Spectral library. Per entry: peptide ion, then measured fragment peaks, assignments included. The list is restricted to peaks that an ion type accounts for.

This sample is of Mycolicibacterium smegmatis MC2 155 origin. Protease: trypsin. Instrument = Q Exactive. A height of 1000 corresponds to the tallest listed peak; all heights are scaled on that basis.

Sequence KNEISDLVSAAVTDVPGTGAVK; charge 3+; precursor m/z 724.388
629.360 ... 1000 y7
800.415 ... 359 b7
944.502 ... 356 y10
687.328 ... 259 b6
843.452 ... 228 y9
728.426 ... 219 y8
384.187 ... 212 int. PGTGA
1128.589 ... 212 b11
968.502 ... 167 b9-H2O
899.484 ... 156 b8
484.754 ... 138 b9-H2O^2
201.123 ... 122 int. IS
483.258 ... 122 int. PGTGAV
1043.574 ... 119 y11
1057.549 ... 108 b10
316.153 ... 103 int. ISD
532.312 ... 95 y6
986.506 ... 92 b9
374.241 ... 89 y4
485.263 ... 89 b4
230.112 ... 87 int. SAA
159.076 ... 87 int. SA
611.352 ... 68 y7-H2O
256.128 ... 64 int. PGT
217.081 ... 63 int. TD
246.181 ... 63 y2
Est. probability: 99%

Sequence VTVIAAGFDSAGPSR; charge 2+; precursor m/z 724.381
1035.483 ... 1000 y11
282.180 ... 932 b3-H2O
964.447 ... 895 y10
574.294 ... 824 y6
893.409 ... 798 y9
183.113 ... 614 b2-H2O
201.123 ... 485 b2
1148.568 ... 396 y12
173.128 ... 344 a2
175.119 ... 281 y1
185.165 ... 206 int. VI-CO
300.191 ... 205 b3
689.321 ... 202 y7
213.158 ... 151 int. VI
185.130 ... 144 int. IA
342.176 ... 139 y3-NH3
399.198 ... 138 y4-NH3
120.081 ... 131 F immonium
416.224 ... 129 y4
385.244 ... 94 int. TVIA
314.209 ... 94 int. TVI
157.134 ... 93 int. IA-CO
487.264 ... 92 y5
1247.635 ... 90 y13
Est. probability: 99%